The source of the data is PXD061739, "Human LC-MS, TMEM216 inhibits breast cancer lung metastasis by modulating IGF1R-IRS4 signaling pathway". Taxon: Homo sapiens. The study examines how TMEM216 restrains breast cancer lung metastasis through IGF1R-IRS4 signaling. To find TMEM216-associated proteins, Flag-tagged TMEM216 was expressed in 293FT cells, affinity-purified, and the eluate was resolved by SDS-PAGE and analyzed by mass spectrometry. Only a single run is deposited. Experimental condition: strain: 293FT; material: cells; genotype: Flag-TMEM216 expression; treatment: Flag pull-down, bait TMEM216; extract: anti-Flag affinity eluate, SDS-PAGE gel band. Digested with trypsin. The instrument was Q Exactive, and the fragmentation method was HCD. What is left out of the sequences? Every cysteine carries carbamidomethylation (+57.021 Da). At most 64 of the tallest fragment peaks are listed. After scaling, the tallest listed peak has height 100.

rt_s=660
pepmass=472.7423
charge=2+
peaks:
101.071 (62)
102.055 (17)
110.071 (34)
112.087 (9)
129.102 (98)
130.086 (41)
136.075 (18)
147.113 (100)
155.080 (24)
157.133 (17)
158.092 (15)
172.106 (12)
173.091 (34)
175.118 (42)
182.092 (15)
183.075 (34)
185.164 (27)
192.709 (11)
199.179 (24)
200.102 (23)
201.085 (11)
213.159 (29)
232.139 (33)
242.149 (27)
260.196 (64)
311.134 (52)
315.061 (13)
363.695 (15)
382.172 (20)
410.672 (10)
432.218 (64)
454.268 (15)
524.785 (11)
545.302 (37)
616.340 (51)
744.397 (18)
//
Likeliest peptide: EAQALAEGR
Confidence in the match: near certain
PTMs: none
Chemical formula: C38H65N13O15
Mass error: -2.4 ppm
Intensity explained: 46%
Protein match: EVI5-like protein (EVI5L, Q96CN4)
Taxon: Homo sapiens
Observed mass: 943.470 Da
Residues the ladder does not order: E1-A2, A6-E7
Assignments: y1 = 175.118; y2 = 232.139; y4 = 432.218; y5 = 545.302; y6 = 616.340; y7 = 744.397; b2 = 201.085; y1-NH3 = 158.092; y7-H2O++ = 363.695; b2-H2O = 183.075; b3-H2O = 311.134; b4-H2O = 382.172; a1 = 102.055; a2 = 173.091; immonium Q = 101.071; immonium R-NH3 = 112.087